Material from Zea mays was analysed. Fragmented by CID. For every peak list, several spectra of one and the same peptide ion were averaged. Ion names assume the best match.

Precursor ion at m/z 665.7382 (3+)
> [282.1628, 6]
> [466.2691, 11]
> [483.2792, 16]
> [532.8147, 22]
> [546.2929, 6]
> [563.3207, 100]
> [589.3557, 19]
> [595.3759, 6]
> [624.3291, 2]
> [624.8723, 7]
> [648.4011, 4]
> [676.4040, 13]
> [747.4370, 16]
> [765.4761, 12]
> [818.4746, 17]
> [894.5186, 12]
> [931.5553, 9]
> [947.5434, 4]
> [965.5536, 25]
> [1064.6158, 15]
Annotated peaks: {"y4": 466.27, "y5": 563.32, "y5++": 282.16, "y6": 676.40, "y7": 747.44, "y8": 818.47, "y9": 931.56, "b6": 595.38, "b8": 765.48, "b9": 894.52, "b10": 965.55, "b11": 1064.62, "y5-NH3": 546.29, "b7-H2O": 648.40, "b10-H2O": 947.54}
Likeliest peptide: PLLTVAAVEAVIAAIPPPPR
Reliability: 0.99
Runners-up: none
Mods: none
Formula: C94H159N23O24
Calculated monoisotopic mass: 1994.1928 Da
Cleavages seen: 10 of 19